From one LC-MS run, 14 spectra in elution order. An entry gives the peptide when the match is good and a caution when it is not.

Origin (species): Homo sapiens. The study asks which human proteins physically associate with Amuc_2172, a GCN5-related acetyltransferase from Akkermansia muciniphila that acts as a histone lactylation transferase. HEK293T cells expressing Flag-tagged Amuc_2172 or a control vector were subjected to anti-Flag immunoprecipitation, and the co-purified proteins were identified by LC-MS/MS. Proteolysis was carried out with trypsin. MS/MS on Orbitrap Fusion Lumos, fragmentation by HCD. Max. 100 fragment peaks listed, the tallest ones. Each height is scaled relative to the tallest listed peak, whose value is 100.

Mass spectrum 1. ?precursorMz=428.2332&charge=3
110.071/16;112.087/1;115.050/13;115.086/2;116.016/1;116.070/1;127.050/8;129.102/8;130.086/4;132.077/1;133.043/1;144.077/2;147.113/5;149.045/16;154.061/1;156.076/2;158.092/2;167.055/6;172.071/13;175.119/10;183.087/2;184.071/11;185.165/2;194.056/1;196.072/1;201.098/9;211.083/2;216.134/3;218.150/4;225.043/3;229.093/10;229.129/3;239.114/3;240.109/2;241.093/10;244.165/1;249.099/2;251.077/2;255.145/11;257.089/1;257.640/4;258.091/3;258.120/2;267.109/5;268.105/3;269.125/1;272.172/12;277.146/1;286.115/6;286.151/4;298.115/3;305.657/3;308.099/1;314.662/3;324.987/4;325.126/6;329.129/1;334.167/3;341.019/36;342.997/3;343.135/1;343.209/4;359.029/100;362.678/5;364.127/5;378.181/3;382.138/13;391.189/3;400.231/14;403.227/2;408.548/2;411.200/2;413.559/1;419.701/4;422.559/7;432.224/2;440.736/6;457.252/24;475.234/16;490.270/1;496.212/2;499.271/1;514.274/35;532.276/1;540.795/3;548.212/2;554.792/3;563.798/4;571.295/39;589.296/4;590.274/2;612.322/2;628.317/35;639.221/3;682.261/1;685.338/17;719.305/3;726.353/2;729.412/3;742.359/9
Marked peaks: [(175.119, "y1"), (403.227, "y3"), (532.276, "y4"), (589.296, "y5"), (726.353, "y6"), (499.271, "y8²⁺"), (563.798, "y9²⁺"), (286.151, "b2"), (440.736, "b7²⁺"), (490.270, "b8²⁺"), (554.792, "b9²⁺"), (158.092, "y1-NH3"), (269.125, "b2-NH3"), (432.224, "b7-NH3²⁺"), (422.559, "prec-NH3³⁺"), (110.071, "imm H"), (112.087, "imm R-NH3")]
Suggested sequence: REK[+42.0470]THGEVER
Confidence: 40%

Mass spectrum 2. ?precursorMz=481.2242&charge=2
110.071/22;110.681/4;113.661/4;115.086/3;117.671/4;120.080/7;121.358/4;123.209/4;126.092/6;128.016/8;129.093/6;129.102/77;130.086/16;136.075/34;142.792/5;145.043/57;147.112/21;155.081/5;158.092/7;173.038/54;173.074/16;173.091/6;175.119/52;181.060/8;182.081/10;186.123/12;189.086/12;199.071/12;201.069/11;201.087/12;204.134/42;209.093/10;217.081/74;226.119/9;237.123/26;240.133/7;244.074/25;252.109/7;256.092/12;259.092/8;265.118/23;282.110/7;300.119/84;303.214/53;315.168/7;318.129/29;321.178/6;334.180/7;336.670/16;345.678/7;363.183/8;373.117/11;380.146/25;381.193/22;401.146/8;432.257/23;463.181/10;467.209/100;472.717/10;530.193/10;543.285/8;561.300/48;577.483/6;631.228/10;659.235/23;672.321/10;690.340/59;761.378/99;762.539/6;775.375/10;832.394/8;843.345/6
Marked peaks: nothing assigned
Suggested sequence: unidentified

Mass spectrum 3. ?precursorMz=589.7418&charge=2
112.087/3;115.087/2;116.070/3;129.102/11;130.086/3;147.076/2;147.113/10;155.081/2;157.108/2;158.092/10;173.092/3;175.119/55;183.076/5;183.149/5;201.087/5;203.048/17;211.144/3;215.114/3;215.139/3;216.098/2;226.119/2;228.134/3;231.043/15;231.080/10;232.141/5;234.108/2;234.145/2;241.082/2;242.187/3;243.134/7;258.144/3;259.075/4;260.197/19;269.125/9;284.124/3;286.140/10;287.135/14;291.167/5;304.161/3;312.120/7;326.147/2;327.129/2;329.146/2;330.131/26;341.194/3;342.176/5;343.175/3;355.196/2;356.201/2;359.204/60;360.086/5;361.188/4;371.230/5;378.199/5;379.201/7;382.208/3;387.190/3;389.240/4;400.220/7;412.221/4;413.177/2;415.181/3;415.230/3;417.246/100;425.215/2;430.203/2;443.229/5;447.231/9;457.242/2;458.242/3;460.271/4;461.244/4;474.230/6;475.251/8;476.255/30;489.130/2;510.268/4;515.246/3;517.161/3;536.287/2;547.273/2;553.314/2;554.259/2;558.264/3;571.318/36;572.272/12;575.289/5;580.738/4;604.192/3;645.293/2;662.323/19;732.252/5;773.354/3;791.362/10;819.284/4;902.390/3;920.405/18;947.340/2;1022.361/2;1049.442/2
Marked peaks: [(175.119, "y1"), (232.141, "y2"), (447.231, "y4"), (575.289, "y5"), (662.323, "y6"), (791.362, "y7"), (920.405, "y8"), (259.075, "b2"), (517.161, "b4"), (604.192, "b5"), (732.252, "b6"), (819.284, "b7"), (947.340, "b8"), (157.108, "y1-H2O"), (158.092, "y1-NH3"), (215.114, "y2-NH3"), (343.175, "y3-NH3"), (430.203, "y4-NH3"), (558.264, "y5-NH3"), (645.293, "y6-NH3"), (773.354, "y7-H2O"), (902.390, "y8-H2O"), (231.080, "a2"), (580.738, "prec-H2O²⁺"), (112.087, "imm R-NH3")]
Suggested sequence: M[+15.9949]E[-18.0106]EESQSQGR
Confidence: 90%

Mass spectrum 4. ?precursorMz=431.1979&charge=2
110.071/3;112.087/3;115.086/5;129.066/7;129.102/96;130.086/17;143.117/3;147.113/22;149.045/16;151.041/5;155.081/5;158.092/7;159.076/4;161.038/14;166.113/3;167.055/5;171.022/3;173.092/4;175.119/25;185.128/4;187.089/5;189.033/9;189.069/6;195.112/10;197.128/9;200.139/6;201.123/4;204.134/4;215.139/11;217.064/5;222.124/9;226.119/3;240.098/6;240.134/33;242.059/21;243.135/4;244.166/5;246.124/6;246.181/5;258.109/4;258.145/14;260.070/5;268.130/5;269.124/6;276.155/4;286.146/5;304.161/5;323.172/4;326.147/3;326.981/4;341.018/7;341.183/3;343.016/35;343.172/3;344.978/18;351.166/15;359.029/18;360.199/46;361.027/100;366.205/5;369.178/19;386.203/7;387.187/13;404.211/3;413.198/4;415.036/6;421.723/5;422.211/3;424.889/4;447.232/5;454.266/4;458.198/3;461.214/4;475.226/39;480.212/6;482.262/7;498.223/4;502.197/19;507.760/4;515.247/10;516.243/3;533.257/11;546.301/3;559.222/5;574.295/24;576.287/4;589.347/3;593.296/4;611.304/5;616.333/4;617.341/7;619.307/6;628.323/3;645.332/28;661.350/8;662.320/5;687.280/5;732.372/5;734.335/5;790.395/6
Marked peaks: [(175.119, "y1"), (360.199, "y3"), (475.226, "y4"), (574.295, "y5"), (645.332, "y6"), (323.172, "y6²⁺"), (217.064, "b2"), (502.197, "b5"), (559.222, "b6"), (687.280, "b7"), (158.092, "y1-NH3"), (343.172, "y3-NH3"), (458.198, "y4-NH3"), (189.069, "a2"), (222.124, "int. S[-18.0106]AV-H2O"), (240.134, "int. S[-18.0106]AV"), (112.087, "imm R-NH3")]
Suggested sequence: M[+15.9949]S[-18.0106]AVDGQR
Confidence: 90%

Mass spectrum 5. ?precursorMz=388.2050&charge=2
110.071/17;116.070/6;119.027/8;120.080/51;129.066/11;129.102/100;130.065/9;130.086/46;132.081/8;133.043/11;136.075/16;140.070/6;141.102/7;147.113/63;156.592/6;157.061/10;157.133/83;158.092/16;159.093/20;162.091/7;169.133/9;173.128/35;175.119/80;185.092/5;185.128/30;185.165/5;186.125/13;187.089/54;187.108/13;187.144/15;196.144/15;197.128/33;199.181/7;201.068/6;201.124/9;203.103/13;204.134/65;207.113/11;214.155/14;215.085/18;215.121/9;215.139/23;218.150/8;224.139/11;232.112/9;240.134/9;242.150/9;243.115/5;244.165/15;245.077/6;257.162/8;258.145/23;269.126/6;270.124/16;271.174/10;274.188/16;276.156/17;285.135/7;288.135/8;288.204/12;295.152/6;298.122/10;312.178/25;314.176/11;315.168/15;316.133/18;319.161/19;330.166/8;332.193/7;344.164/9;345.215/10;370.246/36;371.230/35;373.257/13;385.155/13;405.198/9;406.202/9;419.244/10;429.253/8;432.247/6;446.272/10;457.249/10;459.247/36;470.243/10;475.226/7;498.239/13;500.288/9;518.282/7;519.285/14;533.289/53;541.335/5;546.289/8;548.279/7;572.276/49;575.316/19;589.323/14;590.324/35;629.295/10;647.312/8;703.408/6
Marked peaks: [(147.113, "y1"), (204.134, "y2"), (319.161, "y3"), (432.247, "y4"), (258.145, "y5²⁺"), (344.164, "b3"), (457.249, "b4"), (572.276, "b5"), (629.295, "b6"), (129.102, "y1-H2O"), (130.086, "y1-NH3"), (186.125, "y2-H2O"), (187.108, "y2-NH3"), (197.128, "b2-CH4SO"), (243.115, "b2-H2O"), (429.253, "a4")]
Suggested sequence: M[+15.9949]IT[-18.0106]IDGK
Confidence: 25%

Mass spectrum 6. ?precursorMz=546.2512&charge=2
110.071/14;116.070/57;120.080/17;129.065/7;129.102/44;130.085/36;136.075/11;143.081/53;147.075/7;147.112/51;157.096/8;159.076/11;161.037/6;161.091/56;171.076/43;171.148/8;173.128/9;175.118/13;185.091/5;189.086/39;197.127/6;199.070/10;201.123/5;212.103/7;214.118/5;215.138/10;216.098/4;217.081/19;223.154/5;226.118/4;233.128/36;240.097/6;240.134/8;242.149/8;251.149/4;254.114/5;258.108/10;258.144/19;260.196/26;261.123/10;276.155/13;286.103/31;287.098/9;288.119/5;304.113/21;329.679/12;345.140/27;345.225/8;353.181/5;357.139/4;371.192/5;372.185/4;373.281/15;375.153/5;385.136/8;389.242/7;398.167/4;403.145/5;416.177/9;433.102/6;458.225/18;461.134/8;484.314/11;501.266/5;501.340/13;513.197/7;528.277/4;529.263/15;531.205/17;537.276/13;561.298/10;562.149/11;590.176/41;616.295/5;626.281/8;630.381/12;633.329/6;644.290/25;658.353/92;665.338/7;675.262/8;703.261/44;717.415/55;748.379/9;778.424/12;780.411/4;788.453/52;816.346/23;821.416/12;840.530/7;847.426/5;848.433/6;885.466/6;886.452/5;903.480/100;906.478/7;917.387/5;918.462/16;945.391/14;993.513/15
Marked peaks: [(147.112, "y1"), (276.155, "y2"), (389.242, "y3"), (461.134, "b4"), (590.176, "b5"), (703.261, "b6"), (816.346, "b7"), (945.391, "b8"), (129.102, "y1-H2O"), (130.085, "y1-NH3"), (258.144, "y2-H2O"), (484.314, "y4-H2O"), (675.262, "a6"), (917.387, "a8")]
Suggested sequence: M[+15.9949]S[-18.0106]DEEILEK
Confidence: 25%
Lower-ranked matches: M[+15.9949]SD[-18.0106]EEILEK, probability 25%; M[+15.9949]SDE[-18.0106]EILEK, probability 20%; M[+15.9949]SDEE[-18.0106]ILEK, probability 15%
Localization is not certain.

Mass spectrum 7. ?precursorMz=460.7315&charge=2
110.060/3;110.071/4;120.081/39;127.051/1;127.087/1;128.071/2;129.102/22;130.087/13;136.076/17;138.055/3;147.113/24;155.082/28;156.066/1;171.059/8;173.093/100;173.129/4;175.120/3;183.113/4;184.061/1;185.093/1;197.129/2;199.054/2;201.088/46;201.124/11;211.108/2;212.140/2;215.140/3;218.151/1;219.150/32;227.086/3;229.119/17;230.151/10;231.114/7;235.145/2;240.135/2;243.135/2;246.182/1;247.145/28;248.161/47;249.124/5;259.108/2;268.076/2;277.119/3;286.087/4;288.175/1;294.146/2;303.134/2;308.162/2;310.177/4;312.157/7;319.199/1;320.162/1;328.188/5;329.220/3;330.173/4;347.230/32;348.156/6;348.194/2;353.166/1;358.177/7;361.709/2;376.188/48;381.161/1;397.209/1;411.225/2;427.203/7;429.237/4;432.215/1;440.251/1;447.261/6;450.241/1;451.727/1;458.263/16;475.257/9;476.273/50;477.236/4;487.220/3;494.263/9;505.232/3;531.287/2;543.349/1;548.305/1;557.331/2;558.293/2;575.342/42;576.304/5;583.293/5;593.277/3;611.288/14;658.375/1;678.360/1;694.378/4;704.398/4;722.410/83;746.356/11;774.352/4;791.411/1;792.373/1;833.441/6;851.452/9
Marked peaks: nothing assigned
Suggested sequence: unassigned

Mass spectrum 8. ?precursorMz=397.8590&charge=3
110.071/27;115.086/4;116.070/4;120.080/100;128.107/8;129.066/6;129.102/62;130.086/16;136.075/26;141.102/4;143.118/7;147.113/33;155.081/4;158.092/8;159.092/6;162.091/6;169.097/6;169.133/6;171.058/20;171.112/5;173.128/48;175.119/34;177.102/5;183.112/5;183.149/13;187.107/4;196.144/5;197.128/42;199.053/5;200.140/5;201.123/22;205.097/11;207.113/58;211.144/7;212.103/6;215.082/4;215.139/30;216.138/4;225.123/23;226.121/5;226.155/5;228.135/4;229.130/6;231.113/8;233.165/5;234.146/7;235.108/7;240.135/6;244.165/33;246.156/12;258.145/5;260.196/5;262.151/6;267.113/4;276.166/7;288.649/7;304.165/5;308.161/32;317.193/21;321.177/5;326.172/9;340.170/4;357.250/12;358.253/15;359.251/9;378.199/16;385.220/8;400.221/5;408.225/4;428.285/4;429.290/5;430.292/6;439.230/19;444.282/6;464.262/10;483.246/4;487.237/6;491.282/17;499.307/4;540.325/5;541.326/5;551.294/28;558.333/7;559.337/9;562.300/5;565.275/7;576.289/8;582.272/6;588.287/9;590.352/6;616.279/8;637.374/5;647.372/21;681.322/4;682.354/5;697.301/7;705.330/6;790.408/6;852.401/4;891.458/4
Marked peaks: nothing assigned
Suggested sequence: no peptide assigned

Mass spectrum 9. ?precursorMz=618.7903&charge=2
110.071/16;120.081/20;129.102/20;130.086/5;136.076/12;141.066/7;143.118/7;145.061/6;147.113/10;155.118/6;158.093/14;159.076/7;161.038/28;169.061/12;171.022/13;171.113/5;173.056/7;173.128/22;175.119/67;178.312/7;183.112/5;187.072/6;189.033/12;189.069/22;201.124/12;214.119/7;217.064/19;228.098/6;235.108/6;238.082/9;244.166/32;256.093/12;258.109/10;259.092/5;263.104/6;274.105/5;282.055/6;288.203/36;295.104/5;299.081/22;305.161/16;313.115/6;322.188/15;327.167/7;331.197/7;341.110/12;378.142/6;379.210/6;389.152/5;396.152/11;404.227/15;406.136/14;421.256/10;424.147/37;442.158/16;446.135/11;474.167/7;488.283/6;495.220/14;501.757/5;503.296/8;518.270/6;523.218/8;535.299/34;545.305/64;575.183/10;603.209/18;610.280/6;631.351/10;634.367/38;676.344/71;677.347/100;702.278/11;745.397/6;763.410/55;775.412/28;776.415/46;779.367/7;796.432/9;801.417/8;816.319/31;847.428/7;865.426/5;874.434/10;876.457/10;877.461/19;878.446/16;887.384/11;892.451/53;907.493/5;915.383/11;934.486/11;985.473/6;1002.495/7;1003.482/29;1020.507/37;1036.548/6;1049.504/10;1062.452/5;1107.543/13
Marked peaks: [(175.119, "y1"), (322.188, "y2"), (421.256, "y3"), (535.299, "y4"), (634.367, "y5"), (763.410, "y6"), (892.451, "y7"), (1020.507, "y8"), (217.064, "b2"), (474.167, "b4"), (603.209, "b5"), (702.278, "b6"), (816.319, "b7"), (915.383, "b8"), (1062.452, "b9"), (158.093, "y1-NH3"), (305.161, "y2-NH3"), (404.227, "y3-NH3"), (518.270, "y4-NH3"), (745.397, "y6-H2O"), (874.434, "y7-H2O"), (1002.495, "y8-H2O"), (1003.482, "y8-NH3"), (501.757, "y8-H2O²⁺"), (189.069, "a2"), (610.280, "prec-NH3²⁺"), (120.081, "imm F")]
Suggested sequence: M[+15.9949]S[-18.0106]QEEVNVFR
Confidence: 90%

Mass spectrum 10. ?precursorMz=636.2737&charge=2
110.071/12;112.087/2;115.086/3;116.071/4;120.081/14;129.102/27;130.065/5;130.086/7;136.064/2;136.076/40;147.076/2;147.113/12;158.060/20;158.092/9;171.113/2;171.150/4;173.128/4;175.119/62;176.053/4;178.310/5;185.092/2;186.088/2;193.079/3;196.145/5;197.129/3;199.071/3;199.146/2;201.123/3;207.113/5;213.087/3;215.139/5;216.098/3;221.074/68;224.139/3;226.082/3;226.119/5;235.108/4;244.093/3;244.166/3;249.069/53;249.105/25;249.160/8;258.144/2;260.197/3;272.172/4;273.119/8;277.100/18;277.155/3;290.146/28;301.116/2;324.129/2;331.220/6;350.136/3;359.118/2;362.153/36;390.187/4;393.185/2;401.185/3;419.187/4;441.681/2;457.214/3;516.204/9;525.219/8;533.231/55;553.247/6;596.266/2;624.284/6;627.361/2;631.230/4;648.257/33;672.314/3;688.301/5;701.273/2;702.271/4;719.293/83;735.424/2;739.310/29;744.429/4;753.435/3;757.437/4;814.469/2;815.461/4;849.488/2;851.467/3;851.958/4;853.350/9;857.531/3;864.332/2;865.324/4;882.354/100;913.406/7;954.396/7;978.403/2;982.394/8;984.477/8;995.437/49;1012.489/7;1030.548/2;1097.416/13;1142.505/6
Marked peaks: nothing assigned
Suggested sequence: no confident match

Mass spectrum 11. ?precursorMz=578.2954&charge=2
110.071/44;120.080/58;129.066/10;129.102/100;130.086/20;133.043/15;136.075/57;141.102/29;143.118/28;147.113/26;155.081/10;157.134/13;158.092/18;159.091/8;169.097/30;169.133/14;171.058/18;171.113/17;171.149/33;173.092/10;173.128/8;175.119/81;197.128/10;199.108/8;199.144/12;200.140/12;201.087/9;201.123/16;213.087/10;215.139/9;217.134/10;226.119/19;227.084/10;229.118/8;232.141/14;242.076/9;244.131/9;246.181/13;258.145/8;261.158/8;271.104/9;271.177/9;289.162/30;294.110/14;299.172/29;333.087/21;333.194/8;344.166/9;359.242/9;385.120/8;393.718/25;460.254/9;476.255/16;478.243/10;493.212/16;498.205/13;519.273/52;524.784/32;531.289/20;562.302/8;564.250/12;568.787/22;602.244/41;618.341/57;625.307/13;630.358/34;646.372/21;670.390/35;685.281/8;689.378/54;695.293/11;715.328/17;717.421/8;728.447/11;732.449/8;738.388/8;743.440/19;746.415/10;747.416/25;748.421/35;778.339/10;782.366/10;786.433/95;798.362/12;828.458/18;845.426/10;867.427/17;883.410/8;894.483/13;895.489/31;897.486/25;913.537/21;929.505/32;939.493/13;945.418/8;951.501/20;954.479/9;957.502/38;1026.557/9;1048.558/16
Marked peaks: nothing assigned
Suggested sequence: no confident match

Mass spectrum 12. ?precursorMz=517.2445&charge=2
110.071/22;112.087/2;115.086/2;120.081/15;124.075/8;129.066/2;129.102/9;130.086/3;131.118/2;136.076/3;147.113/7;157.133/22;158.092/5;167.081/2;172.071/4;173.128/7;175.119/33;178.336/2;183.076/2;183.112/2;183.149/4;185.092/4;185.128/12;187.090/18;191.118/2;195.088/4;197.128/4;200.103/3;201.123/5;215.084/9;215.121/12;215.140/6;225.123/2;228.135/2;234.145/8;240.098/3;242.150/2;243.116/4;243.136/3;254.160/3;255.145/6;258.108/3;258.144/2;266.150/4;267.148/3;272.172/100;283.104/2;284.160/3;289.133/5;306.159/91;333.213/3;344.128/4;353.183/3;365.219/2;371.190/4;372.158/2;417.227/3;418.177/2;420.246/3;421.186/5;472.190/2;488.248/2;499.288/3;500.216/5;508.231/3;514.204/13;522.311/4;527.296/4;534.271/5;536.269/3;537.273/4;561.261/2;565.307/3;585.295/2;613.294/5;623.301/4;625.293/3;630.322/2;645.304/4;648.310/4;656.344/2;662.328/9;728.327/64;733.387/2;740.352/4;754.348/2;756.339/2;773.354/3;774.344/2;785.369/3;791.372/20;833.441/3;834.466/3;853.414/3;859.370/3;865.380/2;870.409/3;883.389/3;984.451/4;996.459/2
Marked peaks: nothing assigned
Suggested sequence: no peptide assigned

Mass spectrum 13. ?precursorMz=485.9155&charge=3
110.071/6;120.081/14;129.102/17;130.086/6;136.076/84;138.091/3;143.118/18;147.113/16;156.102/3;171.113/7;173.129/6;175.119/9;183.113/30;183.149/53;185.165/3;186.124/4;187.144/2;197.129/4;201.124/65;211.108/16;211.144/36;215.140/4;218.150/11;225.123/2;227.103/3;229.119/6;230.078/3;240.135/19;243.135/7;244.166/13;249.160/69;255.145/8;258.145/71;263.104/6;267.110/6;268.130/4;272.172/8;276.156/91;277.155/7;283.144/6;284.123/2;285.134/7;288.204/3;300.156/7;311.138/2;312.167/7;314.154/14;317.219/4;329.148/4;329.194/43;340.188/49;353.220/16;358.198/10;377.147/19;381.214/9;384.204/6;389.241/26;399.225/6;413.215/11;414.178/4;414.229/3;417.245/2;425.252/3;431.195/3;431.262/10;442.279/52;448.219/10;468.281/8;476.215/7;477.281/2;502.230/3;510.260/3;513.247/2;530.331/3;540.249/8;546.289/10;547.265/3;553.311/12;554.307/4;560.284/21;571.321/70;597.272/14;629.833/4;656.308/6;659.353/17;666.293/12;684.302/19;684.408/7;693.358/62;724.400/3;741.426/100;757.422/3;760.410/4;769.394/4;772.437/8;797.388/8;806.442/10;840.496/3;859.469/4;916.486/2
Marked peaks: [(147.113, "y1"), (276.156, "y2"), (413.215, "y3"), (560.284, "y4"), (659.353, "y5"), (772.437, "y6"), (859.469, "y7"), (916.486, "y8"), (540.249, "b5"), (597.272, "b6"), (684.302, "b7"), (797.388, "b8"), (129.102, "y1-H2O"), (130.086, "y1-NH3"), (258.145, "y2-H2O"), (197.129, "b2-CH4SO"), (314.154, "b3-H2O"), (666.293, "b7-H2O"), (656.308, "a7"), (769.394, "a8"), (384.204, "int. VFH"), (414.178, "int. FHE"), (513.247, "int. VFHE"), (110.071, "imm H"), (120.081, "imm F")]
Suggested sequence: M[+15.9949]IAPE[-18.0106]GSLVFHEK
Confidence: 60%

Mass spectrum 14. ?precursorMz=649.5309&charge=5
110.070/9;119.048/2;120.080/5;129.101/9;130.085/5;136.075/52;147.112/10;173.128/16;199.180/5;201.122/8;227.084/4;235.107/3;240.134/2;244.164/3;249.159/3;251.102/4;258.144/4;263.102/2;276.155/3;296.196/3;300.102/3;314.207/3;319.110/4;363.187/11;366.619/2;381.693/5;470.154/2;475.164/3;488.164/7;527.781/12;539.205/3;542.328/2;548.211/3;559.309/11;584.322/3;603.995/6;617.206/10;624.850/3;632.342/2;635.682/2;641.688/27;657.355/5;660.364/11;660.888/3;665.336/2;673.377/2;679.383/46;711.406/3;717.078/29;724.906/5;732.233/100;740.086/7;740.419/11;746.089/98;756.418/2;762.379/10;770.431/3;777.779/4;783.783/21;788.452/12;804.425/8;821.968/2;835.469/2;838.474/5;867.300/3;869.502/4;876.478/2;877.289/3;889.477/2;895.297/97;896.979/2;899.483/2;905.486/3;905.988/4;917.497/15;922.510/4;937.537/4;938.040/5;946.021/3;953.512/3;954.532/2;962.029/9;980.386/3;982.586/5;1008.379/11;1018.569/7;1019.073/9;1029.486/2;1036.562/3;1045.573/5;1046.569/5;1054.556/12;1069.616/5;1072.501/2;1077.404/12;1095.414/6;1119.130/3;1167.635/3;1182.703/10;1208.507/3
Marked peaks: [(147.112, "y1"), (276.155, "y2"), (363.187, "y3"), (559.309, "y5"), (788.452, "y7"), (917.497, "y8"), (1054.556, "y9"), (527.781, "y9²⁺"), (1167.635, "y10"), (584.322, "y10²⁺"), (905.486, "y15²⁺"), (603.995, "y15³⁺"), (962.029, "y16²⁺"), (641.688, "y16³⁺"), (1018.569, "y17²⁺"), (679.383, "y17³⁺"), (717.078, "y18³⁺"), (746.089, "y19³⁺"), (783.783, "y20³⁺"), (876.478, "y22³⁺"), (488.164, "b4"), (617.206, "b5"), (732.233, "b6"), (895.297, "b7"), (1008.379, "b8"), (1095.414, "b9"), (1208.507, "b10"), (129.101, "y1-H2O"), (130.085, "y1-NH3"), (258.144, "y2-H2O"), (899.483, "y8-H2O"), (624.850, "y11-H2O²⁺"), (896.979, "y15-NH3²⁺"), (953.512, "y16-NH3²⁺"), (227.084, "b2-H2O"), (470.154, "b4-H2O"), (877.289, "b7-H2O"), (1077.404, "b9-H2O"), (867.300, "a7"), (980.386, "a8"), (173.128, "int. LS-CO"), (201.122, "int. LS"), (296.196, "int. LSL-H2O"), (314.207, "int. LSL"), (110.070, "imm H"), (136.075, "imm Y"), (905.988, "y15²⁺ iso1"), (1019.073, "y17²⁺ iso1")]
Suggested sequence: M[+15.9949]PC[+57.0215]T[-18.0106]EDYLSLILNRLC[+57.0215]VLHEKTPVSEK
Confidence: 60%
Lower-ranked matches: M[+15.9949]PC[+57.0215]TE[-18.0106]DYLSLILNRLC[+57.0215]VLHEKTPVSEK, probability 10%; M[+15.9949]PC[+57.0215]TED[-18.0106]YLSLILNRLC[+57.0215]VLHEKTPVSEK, probability 10%
Localization is not certain.